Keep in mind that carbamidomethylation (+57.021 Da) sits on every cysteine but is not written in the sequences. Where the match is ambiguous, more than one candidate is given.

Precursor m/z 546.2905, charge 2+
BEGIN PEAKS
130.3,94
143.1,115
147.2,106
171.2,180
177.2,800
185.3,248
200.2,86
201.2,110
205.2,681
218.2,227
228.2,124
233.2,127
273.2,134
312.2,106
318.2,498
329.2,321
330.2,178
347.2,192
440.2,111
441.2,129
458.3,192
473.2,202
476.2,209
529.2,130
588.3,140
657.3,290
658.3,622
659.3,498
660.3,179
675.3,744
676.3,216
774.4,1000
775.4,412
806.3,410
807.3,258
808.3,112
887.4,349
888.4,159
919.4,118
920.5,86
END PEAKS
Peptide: GFLVQAEEAK
Confidence: confident
Lower-ranked matches: -
Explained intensity: 67%
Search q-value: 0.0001
From protein: Trigger factor (tig, Q118P4)
Protein positions: 129-138
Organism: Trichodesmium erythraeum
Interpreted peaks: 147.2 y1 | 177.2 a2 | 200.2 y2-H2O | 201.2 y2-NH3 | 205.2 b2 | 218.2 y2 | 318.2 b3 | 329.2 y3-H2O or y6-H2O 2+ | 347.2 y3 | 458.3 y4-H2O | 476.2 y4 | 529.2 y5-H2O | 657.3 y6-H2O | 658.3 y6-NH3 | 675.3 y6 | 676.3 y6 isotope | 774.4 y7 | 775.4 y7 isotope | 887.4 y8 | 888.4 y8 isotope

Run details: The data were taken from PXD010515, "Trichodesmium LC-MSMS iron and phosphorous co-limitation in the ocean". The sample material stems from Trichodesmium erythraeum IMS101. Sample conditions: strain: IMS101. The sample was digested using trypsin. Source instrument: Orbitrap Fusion. Fragment m/z values are accurate only to about 0.5.